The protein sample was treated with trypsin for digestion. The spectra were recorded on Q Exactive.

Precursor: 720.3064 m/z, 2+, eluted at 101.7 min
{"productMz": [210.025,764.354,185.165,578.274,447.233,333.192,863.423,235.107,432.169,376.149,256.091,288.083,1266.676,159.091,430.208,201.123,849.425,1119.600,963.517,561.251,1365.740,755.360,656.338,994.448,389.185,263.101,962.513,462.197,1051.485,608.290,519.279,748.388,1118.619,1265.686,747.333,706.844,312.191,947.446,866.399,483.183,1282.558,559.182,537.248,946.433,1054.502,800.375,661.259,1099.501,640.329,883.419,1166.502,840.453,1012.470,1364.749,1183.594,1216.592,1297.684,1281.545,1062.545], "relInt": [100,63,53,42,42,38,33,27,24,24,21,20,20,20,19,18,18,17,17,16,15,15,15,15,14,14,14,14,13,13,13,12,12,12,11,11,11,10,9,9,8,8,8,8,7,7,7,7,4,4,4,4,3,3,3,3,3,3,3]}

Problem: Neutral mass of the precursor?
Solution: The value is 1438.598 Da, the product of (m/z − 1.00728) and 2.

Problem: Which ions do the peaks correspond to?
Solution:
- y5, 764.354
- y4, 578.274
- y3, 447.233
- y2, 333.192
- y6, 863.423
- internal-WMN, 432.169
- b3-18, 256.091
- internal-DDG, 288.083
- imm(W), 159.091
- y3-17, 430.208
- y4-17, 561.251
- y8, 1051.485
- y5-17, 747.333
- b6-18, 559.182
- y9, 1166.502
- y10, 1281.545

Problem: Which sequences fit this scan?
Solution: GTDDGMVWMNWK (0.99)

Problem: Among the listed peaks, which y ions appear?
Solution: y2, y3, y4, y5, y6, y8, y9 and y10.

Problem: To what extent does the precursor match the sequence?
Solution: Referenced to the computed m/z of 720.3078, the error is -1.9 ppm.